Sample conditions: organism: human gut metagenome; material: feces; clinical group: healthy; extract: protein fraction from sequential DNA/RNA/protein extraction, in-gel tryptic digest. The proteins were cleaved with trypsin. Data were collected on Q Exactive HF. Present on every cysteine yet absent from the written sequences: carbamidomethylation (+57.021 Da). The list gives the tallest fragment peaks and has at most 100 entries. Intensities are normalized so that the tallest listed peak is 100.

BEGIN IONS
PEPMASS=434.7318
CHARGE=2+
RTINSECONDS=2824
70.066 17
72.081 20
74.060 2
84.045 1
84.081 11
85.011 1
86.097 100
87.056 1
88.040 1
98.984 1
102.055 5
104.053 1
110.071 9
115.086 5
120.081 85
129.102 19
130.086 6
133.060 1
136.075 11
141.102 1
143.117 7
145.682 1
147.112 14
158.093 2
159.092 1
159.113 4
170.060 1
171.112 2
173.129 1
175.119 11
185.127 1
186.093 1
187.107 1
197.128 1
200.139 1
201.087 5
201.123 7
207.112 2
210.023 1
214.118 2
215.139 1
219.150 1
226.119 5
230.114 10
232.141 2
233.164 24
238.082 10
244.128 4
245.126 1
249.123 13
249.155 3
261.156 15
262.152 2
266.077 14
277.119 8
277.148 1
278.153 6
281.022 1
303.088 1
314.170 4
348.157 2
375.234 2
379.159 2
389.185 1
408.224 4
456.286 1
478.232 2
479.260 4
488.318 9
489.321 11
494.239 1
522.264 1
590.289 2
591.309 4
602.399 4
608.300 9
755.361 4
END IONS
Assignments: y1 147.11; y3 408.22; y4 479.26; y6 755.36; b2 261.16; b5 608.30; y1-H2O 129.10; y1-NH3 130.09; y2-NH3 244.13; b5-H2O 590.29; a2 233.16; int. EA 201.09; imm. E-H2O 84.05; imm. K-NH3 84.08; imm. L/I 86.10; imm. N 87.06; imm. E 102.06; imm. F 120.08
Likeliest peptide: LFEAFNK
Certainty: highly likely, 85%
Could also be: n/a
Modifications: none
Theoretical neutral mass: 867.4491 Da
Neutral mass: 867.449 Da
Order taken from the database: none